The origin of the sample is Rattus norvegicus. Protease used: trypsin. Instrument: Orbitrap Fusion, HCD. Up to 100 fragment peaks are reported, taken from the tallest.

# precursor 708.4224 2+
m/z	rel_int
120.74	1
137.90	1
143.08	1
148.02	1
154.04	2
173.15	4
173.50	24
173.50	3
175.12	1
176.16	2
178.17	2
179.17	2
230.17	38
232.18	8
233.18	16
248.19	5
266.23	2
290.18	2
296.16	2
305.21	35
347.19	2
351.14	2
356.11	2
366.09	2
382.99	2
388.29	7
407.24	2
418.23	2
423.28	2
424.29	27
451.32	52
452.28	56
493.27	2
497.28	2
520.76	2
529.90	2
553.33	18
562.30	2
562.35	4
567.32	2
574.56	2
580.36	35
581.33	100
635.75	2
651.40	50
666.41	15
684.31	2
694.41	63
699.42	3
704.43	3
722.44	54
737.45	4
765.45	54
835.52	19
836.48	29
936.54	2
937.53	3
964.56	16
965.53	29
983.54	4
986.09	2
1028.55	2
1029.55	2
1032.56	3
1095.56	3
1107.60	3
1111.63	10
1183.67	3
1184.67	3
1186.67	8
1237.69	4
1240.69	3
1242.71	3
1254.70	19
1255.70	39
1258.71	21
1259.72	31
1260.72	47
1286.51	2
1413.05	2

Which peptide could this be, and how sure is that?
1. (tmtpro)-FEIAAEK(tmtpro) (near certain)

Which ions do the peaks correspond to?
143.08 [internal-AA] | 305.21 [intact tag] | 424.29 [a(1)] | 451.32 [y(1)] | 452.28 [b(1)] | 553.33 [a(2)] | 562.35 [y(2)-H2O] | 580.36 [y(2)] | 581.33 [b(2)] | 651.40 [y(3)] | 666.41 [a(3)] | 694.41 [b(3)] | 699.42 [precursor-H2O^2] | 704.43 [y(4)-H2O] | 722.44 [y(4)] | 737.45 [a(4)] | 765.45 [b(4)] | 835.52 [y(5)] | 836.48 [b(5)] | 937.53 [a(6)] | 964.56 [y(6)] | 965.53 [b(6)]

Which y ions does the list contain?
y1, y2, y3, y4, y5 and y6.

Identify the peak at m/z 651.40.
m/z 651.40: y(3), the last 3 residues (AEK), charge 1+.

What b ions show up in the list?
b1, b2, b3, b4, b5 and b6.